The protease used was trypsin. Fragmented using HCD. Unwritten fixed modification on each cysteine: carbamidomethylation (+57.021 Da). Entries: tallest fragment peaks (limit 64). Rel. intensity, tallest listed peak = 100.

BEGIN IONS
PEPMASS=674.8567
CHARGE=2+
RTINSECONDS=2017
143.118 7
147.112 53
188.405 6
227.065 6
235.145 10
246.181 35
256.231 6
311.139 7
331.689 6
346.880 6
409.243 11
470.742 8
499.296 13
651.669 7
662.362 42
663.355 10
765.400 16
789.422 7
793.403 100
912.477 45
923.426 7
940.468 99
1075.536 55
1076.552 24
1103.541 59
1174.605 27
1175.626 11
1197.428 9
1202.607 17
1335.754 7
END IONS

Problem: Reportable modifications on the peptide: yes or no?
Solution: No modifications to list.

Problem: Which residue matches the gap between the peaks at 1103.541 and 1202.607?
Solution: The difference is 99.066, which corresponds to valine (V), residue mass 99.068.

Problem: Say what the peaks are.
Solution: {"y1 +K": 147.112, "y2 +V": 246.181, "y3 +Y": 409.243, "b5": 499.296, "b6 +Y": 662.362, "b6²⁺": 331.689, "b7 +M": 793.403, "b8 +F": 940.468, "b8²⁺": 470.742, "b9 +Y": 1103.541, "b10 +V": 1202.607, "y10-H2O": 1174.605, "b8-NH3": 923.426, "a8": 912.477, "a9": 1075.536, "internal FY": 311.139}

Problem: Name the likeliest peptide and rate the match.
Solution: RALSAYMFYVK
Certainty: very high, 99%

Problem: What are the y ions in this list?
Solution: y1, y2 and y3.

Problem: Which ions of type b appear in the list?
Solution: b5, b6, b7, b8, b9 and b10.